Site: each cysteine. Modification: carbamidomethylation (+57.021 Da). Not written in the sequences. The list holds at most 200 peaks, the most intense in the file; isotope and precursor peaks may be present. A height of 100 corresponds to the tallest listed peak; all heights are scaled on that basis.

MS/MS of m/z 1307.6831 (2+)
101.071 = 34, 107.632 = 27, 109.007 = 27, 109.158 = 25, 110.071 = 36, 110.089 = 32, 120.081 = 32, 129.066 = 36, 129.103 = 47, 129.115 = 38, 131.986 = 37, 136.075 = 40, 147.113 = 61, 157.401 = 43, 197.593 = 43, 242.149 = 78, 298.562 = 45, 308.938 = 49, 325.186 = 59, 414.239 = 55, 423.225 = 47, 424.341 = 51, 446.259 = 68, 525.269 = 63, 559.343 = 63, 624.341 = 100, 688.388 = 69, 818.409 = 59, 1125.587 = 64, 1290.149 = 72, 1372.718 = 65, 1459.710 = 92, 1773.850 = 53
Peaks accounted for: 101.071 a1, 129.103 y1-H2O, 147.113 y1, 242.149 b2, 325.186 b3-H2O, 414.239 b4, 446.259 y4, 525.269 b5-NH3, 559.343 y5, 624.341 b6-NH3, 688.388 y6, 1459.710 y13
Rank 1: QLTAQVLSSNLSDAQQEIELALDK (confidence 90%)
Mods: none
Molecular formula: C111H188N30O42
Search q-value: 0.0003
From protein: Uncharacterized protein (VC_1492, Q9KRZ1)
Residues: 1542-1565
Organism: Vibrio cholerae
Measured neutral mass: 2613.352 Da
Stretches of unproven order: Q1-L2, T3-A4, Q5-L11, S12-I18, A21-D23

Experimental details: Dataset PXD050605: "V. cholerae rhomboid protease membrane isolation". Sample from Vibrio cholerae O1 biovar El Tor str. N16961. Cells lysed by French Press, membranes pelleted by ultracentrifugation, SDS-PAGE gel cut into 10 bands, in-gel trypsin digestion, nanoLC-MS/MS on Orbitrap Fusion Lumos, data-dependent acquisition. The sample: strain: N16961; material: membrane fraction; fraction: gel band 10. Proteolysis was carried out with trypsin. Mass spectrometer used: Orbitrap Fusion Lumos.